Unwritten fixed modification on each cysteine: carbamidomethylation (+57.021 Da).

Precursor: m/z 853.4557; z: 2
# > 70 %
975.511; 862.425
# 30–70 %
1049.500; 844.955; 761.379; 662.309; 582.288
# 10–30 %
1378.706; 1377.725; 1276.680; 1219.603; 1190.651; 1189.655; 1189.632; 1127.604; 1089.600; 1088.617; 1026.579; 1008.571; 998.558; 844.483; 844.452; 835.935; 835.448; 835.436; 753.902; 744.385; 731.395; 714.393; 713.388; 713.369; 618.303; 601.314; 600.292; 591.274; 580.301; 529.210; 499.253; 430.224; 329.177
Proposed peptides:
1. SLQTSTILTVADNSGAK - 99%
Monoisotopic mass: 1704.8894 Da | Precursor mass error: +4.4 ppm | Explained intensity: 64% | Bond coverage: 9 of 16 | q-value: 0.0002 | Protein: Large ribosomal subunit protein uL14 (rpl14, A0ABY6HUT2) | Protein's organism: Candidatus Lokiarchaeum
Marked peaks: y9 = 862.425; y10 = 975.511; y7 = 662.309; y8 = 761.379; precursor-H2O^2 M+1 = 844.955; b5-H2O = 499.253; b8 = 844.483; y12 = 1189.632; b6-H2O = 600.292; y14 = 1377.725; y6 = 591.274; b4 = 430.224; precursor-H2O^2 = 844.452; b7-H2O = 713.388; y13 = 1276.680; b3 = 329.177; b7 = 731.395; b10-H2O = 1026.579; b6 = 618.303; y15-H2O^2 = 744.385

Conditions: Sampled organism(s): Candidatus Lokiarchaeum ossiferum. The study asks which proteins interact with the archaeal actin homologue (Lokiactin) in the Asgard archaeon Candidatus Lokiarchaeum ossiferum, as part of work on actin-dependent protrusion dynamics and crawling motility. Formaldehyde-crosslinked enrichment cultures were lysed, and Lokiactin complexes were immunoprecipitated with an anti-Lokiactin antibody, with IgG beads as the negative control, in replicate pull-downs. Peptides were generated by digestion with trypsin. Spectra were acquired on timsTOF HT.